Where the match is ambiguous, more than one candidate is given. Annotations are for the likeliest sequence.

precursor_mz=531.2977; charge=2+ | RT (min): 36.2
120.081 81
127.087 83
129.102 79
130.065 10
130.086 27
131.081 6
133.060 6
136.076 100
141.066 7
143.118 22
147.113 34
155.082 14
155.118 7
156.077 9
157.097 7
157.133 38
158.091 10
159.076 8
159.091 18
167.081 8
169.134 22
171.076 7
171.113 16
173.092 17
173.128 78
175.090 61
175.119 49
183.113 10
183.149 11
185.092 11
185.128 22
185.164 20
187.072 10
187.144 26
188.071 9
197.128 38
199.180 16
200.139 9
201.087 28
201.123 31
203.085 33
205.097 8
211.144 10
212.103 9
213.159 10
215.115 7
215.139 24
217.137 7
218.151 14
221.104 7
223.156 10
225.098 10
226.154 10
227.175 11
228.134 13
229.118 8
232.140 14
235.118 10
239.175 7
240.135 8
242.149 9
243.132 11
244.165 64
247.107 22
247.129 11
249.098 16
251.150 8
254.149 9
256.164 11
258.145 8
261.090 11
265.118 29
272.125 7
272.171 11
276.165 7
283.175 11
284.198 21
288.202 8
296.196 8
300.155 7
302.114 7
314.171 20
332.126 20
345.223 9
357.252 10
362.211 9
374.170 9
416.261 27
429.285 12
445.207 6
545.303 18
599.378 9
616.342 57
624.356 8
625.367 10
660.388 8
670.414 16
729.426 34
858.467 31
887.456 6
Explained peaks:
- y1-H2O, 129.10
- y1-NH3, 130.09
- Y immonium, 136.08
- y1, 147.11
- y2-H2O, 226.15
- y2, 244.17
- a2, 265.12
- y3, 357.25
- b3-H2O, 374.17
- b4-H2O, 445.21
- y5, 599.38
- y6, 670.41
What it could be:
- EYVAEILPK	80%
Observed mass: 1060.581 Da

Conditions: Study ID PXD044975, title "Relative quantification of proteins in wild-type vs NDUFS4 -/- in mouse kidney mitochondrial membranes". Sample species: Mus musculus. Sample details: material: kidney mitochondrial membranes; genotype: wild type; health: healthy; time: age 4-5 weeks. Protease: trypsin. The spectra come from Q Exactive HF, and fragmentation was by HCD.